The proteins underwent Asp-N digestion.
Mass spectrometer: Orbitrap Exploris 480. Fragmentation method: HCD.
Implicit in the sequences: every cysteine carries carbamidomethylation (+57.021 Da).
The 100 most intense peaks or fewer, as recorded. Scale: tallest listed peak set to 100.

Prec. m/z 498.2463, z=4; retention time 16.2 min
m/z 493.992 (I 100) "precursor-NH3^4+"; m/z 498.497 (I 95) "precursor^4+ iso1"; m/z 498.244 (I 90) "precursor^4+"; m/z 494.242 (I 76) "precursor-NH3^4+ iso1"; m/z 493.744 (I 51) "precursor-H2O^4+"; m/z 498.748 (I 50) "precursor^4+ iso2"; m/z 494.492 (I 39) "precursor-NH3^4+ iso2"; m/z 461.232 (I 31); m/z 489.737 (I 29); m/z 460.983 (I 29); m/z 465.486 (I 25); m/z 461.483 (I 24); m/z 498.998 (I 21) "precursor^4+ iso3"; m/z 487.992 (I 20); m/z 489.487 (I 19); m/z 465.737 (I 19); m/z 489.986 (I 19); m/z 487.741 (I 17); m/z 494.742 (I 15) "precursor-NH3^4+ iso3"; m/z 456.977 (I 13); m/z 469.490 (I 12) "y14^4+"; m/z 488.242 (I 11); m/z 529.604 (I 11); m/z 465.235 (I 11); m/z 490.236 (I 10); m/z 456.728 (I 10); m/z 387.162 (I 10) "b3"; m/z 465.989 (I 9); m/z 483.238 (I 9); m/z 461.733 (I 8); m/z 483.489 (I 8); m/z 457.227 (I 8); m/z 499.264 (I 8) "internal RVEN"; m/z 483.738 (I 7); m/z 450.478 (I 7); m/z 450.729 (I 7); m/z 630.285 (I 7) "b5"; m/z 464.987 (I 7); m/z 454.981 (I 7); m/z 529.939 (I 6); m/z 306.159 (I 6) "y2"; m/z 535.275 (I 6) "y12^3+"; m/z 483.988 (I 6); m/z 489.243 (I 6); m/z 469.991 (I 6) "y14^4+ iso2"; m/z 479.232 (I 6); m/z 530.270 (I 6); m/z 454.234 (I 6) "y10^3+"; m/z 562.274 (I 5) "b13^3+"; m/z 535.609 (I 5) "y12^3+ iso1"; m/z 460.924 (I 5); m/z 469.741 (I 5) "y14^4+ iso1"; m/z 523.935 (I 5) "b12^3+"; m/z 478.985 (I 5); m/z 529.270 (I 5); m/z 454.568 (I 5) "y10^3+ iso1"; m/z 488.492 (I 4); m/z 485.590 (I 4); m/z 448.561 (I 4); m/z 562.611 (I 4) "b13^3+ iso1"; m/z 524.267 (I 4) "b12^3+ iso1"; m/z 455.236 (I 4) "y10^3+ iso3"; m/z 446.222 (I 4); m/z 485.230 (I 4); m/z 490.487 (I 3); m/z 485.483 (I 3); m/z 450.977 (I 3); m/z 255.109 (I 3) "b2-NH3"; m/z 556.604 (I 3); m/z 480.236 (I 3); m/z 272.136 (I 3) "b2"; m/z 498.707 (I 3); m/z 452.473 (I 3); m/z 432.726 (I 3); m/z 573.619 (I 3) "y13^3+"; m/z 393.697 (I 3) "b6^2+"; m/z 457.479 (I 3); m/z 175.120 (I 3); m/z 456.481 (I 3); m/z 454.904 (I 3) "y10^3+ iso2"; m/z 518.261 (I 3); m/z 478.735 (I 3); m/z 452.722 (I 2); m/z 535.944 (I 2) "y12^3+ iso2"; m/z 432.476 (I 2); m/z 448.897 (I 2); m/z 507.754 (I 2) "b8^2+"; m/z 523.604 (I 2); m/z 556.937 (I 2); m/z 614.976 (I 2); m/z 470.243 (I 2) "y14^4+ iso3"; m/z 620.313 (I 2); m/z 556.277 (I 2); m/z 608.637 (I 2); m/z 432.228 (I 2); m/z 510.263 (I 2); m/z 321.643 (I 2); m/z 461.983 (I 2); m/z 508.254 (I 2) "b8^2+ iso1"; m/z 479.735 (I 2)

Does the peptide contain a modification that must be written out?
No.

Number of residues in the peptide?
Residue count: 15.

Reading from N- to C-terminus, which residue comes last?
Methionine, symbol M.

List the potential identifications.
1) DRDKDRVENRERDRM 99%